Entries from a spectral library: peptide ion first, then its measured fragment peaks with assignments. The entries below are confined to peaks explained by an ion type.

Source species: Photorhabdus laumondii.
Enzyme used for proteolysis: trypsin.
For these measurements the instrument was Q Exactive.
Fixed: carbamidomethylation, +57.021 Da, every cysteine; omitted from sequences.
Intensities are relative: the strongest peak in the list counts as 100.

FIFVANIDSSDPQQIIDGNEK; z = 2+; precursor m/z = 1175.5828
* [186.088, 5] internal AN
* [219.150, 17] internal FV-CO
* [226.119, 4] internal PQ
* [233.165, 30] a2
* [247.144, 13] internal FV
* [258.145, 5] y2-H2O
* [261.160, 61] b2
* [276.155, 5] y2
* [285.156, 6] internal VAN
* [299.171, 5] internal ANI
* [318.182, 12] internal FVA
* [354.178, 7] internal PQQ
* [360.228, 5] internal IFV
* [408.229, 63] b3
* [429.211, 4] y4-H2O
* [431.266, 8] internal IFVA
* [432.223, 7] internal FVAN
* [447.220, 30] y4
* [467.262, 7] internal PQQI
* [479.301, 9] a4
* [507.299, 19] b4
* [550.339, 6] a5
* [562.248, 44] y5
* [578.336, 11] b5
* [580.351, 5] internal PQQII
* [675.336, 56] y6
* [692.379, 12] b6
* [695.372, 9] internal PQQIID
* [788.420, 31] y7
* [805.464, 17] b7
* [899.446, 6] y8-NH3
* [916.477, 11] y8
* [1123.579, 5] y10-H2O
* [1124.563, 9] y10-NH3
* [1141.587, 100] y10
* [1209.576, 4] b11
* [1256.619, 17] y11
* [1326.633, 4] y12-NH3
* [1343.645, 15] y12
* [1430.679, 28] y13
* [1527.696, 5] y14-H2O
* [1528.687, 9] y14-NH3
* [1545.706, 60] y14
* [1658.794, 17] y15
* [1755.813, 5] y16-NH3
* [1772.834, 24] y16
* [1826.841, 6] y17-NH3
* [1843.873, 26] y17
* [1943.948, 5] b18-NH3
ID confidence: confident

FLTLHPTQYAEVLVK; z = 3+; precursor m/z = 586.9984
* [129.103, 10] y1-H2O
* [130.087, 11] y1-NH3
* [136.076, 14] Y immonium
* [147.113, 19] y1
* [187.144, 5] internal LT-CO
* [215.138, 3] internal LT
* [223.156, 4] internal LH-CO
* [233.165, 100] a2
* [235.120, 11] internal HP
* [246.181, 17] y2
* [251.150, 10] internal LH
* [261.160, 18] b2
* [300.154, 3] internal AEV
* [327.167, 4] internal PTQ
* [334.187, 9] internal TLH-H2O
* [352.198, 53] internal TLH
* [359.266, 9] y3
* [413.239, 3] internal AEVL
* [458.334, 9] y4
* [465.283, 6] internal LTLH
* [574.323, 8] y10++
* [633.846, 15] y11-H2O++
* [642.850, 21] y11++
* [658.414, 11] y6
* [690.307, 7] internal PTQYAE
* [749.917, 18] y13++
* [750.419, 19] y13++ isotope
* [797.461, 3] y14-H2O++
* [797.955, 4] y14-H2O++ isotope
* [806.460, 10] y14++
* [821.477, 11] y7
* [938.514, 4] b8
* [949.537, 4] y8
* [1050.585, 7] y9
* [1129.618, 3] y10-H2O
* [1130.624, 4] y10-H2O isotope
* [1147.637, 57] y10
* [1154.592, 4] b10-H2O
ID confidence: confident

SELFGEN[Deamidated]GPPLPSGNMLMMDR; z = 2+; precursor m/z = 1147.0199
* [175.119, 12] y1
* [189.087, 3] a2
* [205.097, 2] internal FG
* [217.082, 19] b2
* [233.165, 3] internal LF-CO
* [261.160, 3] internal LF
* [290.146, 8] y2
* [308.197, 8] internal PPL
* [312.156, 3] b3-H2O
* [330.166, 22] b3
* [334.140, 4] internal FGE
* [359.119, 2] internal GEN[Deamidated]G
* [421.186, 11] y3
* [447.225, 2] internal ELFG
* [449.167, 4] internal FGEN[Deamidated]
* [449.239, 3] a4
* [477.235, 3] b4
* [516.242, 3] b5-H2O
* [534.258, 3] b5
* [552.227, 13] y4
* [576.255, 2] y10++
* [635.305, 2] a6
* [645.288, 3] b6-H2O
* [663.294, 4] b6
* [665.312, 7] y5
* [721.339, 2] y13-NH3++
* [729.849, 56] y13++
* [758.358, 2] y14++
* [760.315, 2] b7-H2O
* [796.352, 5] y6
* [807.354, 2] y15-NH3++
* [817.335, 4] b8-H2O
* [835.346, 5] b8
* [908.905, 2] y17++
* [910.391, 3] y7
* [967.417, 6] y8
* [1054.450, 4] y9
* [1124.526, 4] b11-H2O
* [1133.489, 3] y10-H2O
* [1134.481, 4] y10-NH3
* [1142.537, 5] b11
* [1151.502, 100] y10
* [1264.586, 4] y11
* [1361.640, 14] y12
* [1441.672, 2] y13-NH3
* [1458.693, 34] y13
* [1515.713, 22] y14
* [1630.743, 17] y15
* [1759.789, 2] y16
* [1816.807, 8] y17
ID confidence: confident

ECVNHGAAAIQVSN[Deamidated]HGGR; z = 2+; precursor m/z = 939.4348
* [175.119, 1] y1
* [232.140, 1] y2
* [272.070, 4] b2-H2O
* [289.162, 10] y3
* [290.080, 6] b2
* [371.136, 2] b3-H2O
* [389.149, 3] b3
* [409.194, 2] y4-NH3
* [426.221, 100] y4
* [541.250, 9] y5
* [612.255, 11] a5
* [619.816, 1] y13++
* [622.240, 5] b5-H2O
* [628.280, 12] y6
* [640.251, 14] b5
* [688.346, 13] y14++
* [697.272, 7] b6
* [727.353, 7] y7
* [745.366, 6] y15++
* [750.301, 2] b7-H2O
* [768.306, 10] b7
* [769.319, 3] b7 isotope
* [794.899, 6] y16++
* [838.379, 3] y8-NH3
* [839.344, 10] b8
* [855.406, 15] y8
* [874.913, 1] y17++
* [892.375, 2] b9-H2O
* [910.383, 11] b9
* [930.434, 55] precursor-H2O++
* [930.932, 70] precursor-NH3++
* [968.493, 9] y9
* [1023.469, 11] b10
* [1039.529, 12] y10
* [1110.567, 13] y11
* [1151.533, 6] b11
* [1181.605, 10] y12
* [1220.620, 2] y13-H2O
* [1221.602, 3] y13-NH3
* [1238.627, 33] y13
* [1250.601, 6] b12
* [1251.586, 3] b12 isotope
* [1337.623, 3] b13
* [1375.685, 8] y14
* [1434.645, 4] b14-H2O
* [1435.636, 6] b14-NH3
* [1452.659, 23] b14
* [1489.732, 4] y15
* [1589.715, 3] b15
ID confidence: confident

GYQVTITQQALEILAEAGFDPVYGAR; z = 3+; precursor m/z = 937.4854
* [193.097, 11] a2
* [201.087, 8] internal AE
* [215.139, 4] internal TI
* [221.092, 9] b2
* [227.176, 4] internal IL
* [228.135, 3] internal QV
* [243.134, 6] internal LE
* [303.178, 10] y3
* [314.171, 8] internal ALE
* [349.151, 39] b3
* [356.221, 3] internal LEI
* [358.172, 3] internal TQQ
* [420.227, 3] a4
* [427.256, 5] internal ALEI
* [442.226, 3] internal QALE
* [448.219, 15] b4
* [466.241, 11] y4
* [531.257, 8] b5-H2O
* [549.267, 13] b5
* [644.341, 26] b6-H2O
* [745.392, 3] b7-H2O
* [763.395, 4] b7
* [777.389, 30] y7
* [924.458, 29] y8
* [981.479, 100] y9
* [1019.512, 4] b9
* [1052.516, 43] y10
* [1090.555, 10] b10
* [1163.554, 4] y11-H2O
* [1181.560, 31] y11
* [1203.641, 6] b11
* [1252.599, 32] y12
* [1314.668, 6] b12-H2O
* [1332.683, 17] b12
* [1365.683, 12] y13
* [1428.746, 3] b13-NH3
* [1445.767, 5] b13
* [1478.766, 4] y14
* [1607.810, 4] y15
ID confidence: confident